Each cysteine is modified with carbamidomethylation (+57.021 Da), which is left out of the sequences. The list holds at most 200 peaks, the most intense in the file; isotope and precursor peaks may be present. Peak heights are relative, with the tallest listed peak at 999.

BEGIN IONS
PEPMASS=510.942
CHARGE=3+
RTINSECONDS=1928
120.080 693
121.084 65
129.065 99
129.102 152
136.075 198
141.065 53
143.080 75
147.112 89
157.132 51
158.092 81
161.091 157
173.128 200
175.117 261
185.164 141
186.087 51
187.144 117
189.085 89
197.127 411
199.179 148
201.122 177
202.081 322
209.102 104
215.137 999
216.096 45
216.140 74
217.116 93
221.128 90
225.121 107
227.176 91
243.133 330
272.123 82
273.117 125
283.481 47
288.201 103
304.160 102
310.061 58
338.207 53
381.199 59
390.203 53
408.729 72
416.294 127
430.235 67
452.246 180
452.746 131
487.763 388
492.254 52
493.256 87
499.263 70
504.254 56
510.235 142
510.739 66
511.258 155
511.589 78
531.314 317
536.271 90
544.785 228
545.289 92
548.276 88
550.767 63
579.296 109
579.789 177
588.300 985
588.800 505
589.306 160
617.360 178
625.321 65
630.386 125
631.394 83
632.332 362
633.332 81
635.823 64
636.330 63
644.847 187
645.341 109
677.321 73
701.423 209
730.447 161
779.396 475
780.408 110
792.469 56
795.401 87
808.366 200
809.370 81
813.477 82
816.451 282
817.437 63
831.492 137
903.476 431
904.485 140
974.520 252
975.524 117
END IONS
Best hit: ELISNASDAVDKLR (near certain, 99%)
Modified residues: none
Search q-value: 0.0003
Stretches of unproven order: E1-L2, V10-D11
Ions assigned: 158.092 y1-NH3, 173.128 internal IS-CO, 175.117 y1, 186.087 internal NA, 199.179 internal LI-CO, 201.122 internal IS, 202.081 internal SN, 215.137 a2, 216.140 a2 isotope, 225.121 b2-H2O, 227.176 internal LI, 243.133 b2, 273.117 internal SNA, 288.201 y2, 338.207 b3-H2O, 408.729 y7^2, 416.294 y3, 452.246 y8^2, 452.746 y8^2 isotope, 487.763 y9^2, 536.271 y10-NH3^2, 544.785 y10^2, 545.289 y10^2 isotope, 579.296 y11-H2O^2, 579.789 y11-NH3^2, 588.300 y11^2, 588.800 y11^2 isotope, 589.306 y11^2 2nd isotope, 630.386 y5, 631.394 y5 isotope, 644.847 y12^2, 701.423 y6, 816.451 y7, 903.476 y8, 904.485 y8 isotope, 974.520 y9, 975.524 y9 isotope

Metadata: The digesting enzyme was trypsin. Spectra from Orbitrap Exploris 480, fragmentation method HCD.